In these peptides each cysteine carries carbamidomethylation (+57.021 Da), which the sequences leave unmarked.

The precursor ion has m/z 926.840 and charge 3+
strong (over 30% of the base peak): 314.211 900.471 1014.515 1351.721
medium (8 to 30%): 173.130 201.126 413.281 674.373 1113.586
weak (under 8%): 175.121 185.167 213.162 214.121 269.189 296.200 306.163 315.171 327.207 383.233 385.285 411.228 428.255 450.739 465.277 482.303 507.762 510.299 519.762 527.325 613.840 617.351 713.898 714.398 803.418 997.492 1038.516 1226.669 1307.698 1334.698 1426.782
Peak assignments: {"175.121": "y_1", "306.163": "y_2", "617.351": "y_5", "674.373": "y_6", "803.418": "y_7", "900.471": "y_8", "450.739": "y_8^2+", "1014.515": "y_9", "507.762": "y_9^2+", "1113.586": "y_10", "1226.669": "y_11", "613.840": "y_11^2+", "1426.782": "y_13", "713.898": "y_13^2+", "997.492": "y_9-NH3", "173.130": "internal SL-CO", "185.167": "internal LV-CO", "201.126": "internal SL", "213.162": "internal LV", "214.121": "internal VN", "296.200": "internal SLL-H2O", "314.211": "internal SLL", "327.207": "internal LVN", "413.281": "internal SLLV", "714.398": "y_13^2+ M+1"}
Rank 1: GLAQQQ(deam)TQLNLRSLLVNPEGPTLMR
Reliability: very low
Competing matches: GLAQQ(deam)QTQLNLRSLLVNPEGPTLMR [very low]; GLAQQQTQ(deam)LNLRSLLVNPEGPTLMR [very low]; GLAQ(deam)QQTQLNLRSLLVNPEGPTLMR [very low]
These differ only in where the modification sits.
Precursor neutral mass: 2777.498 Da

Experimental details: The sample analysed here came from Homo sapiens. The fragments were produced by HCD.